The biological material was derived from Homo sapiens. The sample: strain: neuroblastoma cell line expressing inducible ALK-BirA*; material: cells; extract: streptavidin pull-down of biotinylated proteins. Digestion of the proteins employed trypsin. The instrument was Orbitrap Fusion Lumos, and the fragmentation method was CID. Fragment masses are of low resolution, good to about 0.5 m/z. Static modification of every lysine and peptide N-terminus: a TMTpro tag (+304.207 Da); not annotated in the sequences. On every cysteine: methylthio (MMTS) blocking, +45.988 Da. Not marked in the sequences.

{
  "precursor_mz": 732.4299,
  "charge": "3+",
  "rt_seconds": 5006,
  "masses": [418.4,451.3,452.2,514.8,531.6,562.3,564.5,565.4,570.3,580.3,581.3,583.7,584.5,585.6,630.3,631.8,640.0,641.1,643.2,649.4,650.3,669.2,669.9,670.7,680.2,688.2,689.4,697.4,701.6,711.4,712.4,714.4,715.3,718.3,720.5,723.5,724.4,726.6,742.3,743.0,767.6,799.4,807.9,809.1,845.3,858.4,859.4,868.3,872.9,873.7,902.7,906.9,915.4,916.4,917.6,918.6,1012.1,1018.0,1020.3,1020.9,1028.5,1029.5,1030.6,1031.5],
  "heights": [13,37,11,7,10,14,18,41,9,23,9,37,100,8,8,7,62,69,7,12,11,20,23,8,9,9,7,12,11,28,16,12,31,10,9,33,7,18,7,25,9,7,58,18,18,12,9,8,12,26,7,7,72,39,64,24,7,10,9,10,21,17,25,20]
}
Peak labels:
| m/z | ion |
|---|---|
| 418.4 | b1 |
| 451.3 | y1 |
| 452.2 | y1+i |
| 514.8 | y6^2 |
| 580.3 | y2 |
| 581.3 | y2+i |
| 583.7 | y7^2 |
| 584.5 | b8^2 |
| 630.3 | b3 |
| 640.0 | y8^2 |
| 641.1 | b9^2 |
| 669.9 | b10^2 |
| 697.4 | y9^2 |
| 701.6 | b4 |
| 711.4 | y3 |
| 712.4 | y3+i |
| 726.6 | precursor-H2O^3 |
| 743.0 | b11^2 |
| 799.4 | b12-H2O^2 |
| 858.4 | y4 |
| 872.9 | b13^2 |
| 915.4 | y5 |
| 916.4 | y5+i |
| 917.6 | b6 |
| 918.6 | b6+i |
| 1028.5 | y6 |
| 1029.5 | y6+i |
| 1030.6 | b7 |
| 1031.5 | b7+i |
Possible peptides:
#1 ILVATDIHLGFMEK, confident
Modifications: only the fixed ones | Calculated monoisotopic mass: 2194.2681 Da | Precursor error: -0.1 ppm | Share of listed intensity explained: 62% | Bonds covered: 12 of 13 | From protein: Double-strand break repair protein MRE11 (MRE11, P49959) | Protein's organism: Homo sapiens | Order not fixed by the main ion series: L2-V3